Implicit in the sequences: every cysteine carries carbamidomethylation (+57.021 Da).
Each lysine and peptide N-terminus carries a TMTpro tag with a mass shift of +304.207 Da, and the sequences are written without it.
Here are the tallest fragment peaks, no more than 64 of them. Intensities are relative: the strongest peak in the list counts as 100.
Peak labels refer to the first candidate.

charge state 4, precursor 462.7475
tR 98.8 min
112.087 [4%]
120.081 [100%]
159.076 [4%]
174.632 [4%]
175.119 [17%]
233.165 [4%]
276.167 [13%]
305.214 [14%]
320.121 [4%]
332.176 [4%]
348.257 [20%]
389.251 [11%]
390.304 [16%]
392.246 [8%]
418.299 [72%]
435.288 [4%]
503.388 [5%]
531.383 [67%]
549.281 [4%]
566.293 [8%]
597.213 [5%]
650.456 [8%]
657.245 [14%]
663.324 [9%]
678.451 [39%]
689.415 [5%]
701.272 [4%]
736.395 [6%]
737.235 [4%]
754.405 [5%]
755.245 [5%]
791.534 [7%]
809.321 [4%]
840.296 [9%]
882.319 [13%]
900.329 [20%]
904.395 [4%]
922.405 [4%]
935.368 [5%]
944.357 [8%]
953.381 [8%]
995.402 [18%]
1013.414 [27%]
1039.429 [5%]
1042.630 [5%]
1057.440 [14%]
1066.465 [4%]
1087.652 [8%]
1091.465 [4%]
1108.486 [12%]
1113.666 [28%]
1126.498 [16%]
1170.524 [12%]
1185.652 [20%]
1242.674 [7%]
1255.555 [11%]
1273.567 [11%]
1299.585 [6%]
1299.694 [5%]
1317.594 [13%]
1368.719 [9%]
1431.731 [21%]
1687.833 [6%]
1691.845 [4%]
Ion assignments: [(175.119, "y1 +R"), (276.167, "y2 +T"), (389.251, "y3 +I"), (549.281, "y4 +C"), (663.324, "y6 +GG"), (944.357, "y9 +GAD(+37.95)"), (1057.440, "y10 +L"), (1170.524, "y11 +L"), (1317.594, "y12 +F"), (418.299, "b1 +L"), (531.383, "b2 +L"), (678.451, "b3 +F"), (791.534, "b4 +L"), (1185.652, "b8"), (1242.674, "b9 +G"), (1299.694, "b10 +G"), (1039.429, "y10-H2O"), (1299.585, "y12-H2O"), (390.304, "a1"), (503.388, "a2"), (650.456, "a3"), (112.087, "imm. R-NH3"), (120.081, "imm. F"), (305.214, "cleaved tag")]
What it could be:
#1 LLFLLGADGGCITR and a calcium ion in place of two protons (+37.947 Da), position not fixed by the fragments (90%)
Protein's organism: Rattus norvegicus

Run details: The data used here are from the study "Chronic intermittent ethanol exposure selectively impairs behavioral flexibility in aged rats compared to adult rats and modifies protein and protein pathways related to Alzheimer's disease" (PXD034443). Source organism: Rattus norvegicus. Experimental condition: material: hippocampus; time: aged (70 weeks old at start); tmt mix: ethanol gavage and water gavage rats; fraction: 4. The sample was digested using trypsin. Source instrument: Q Exactive HF.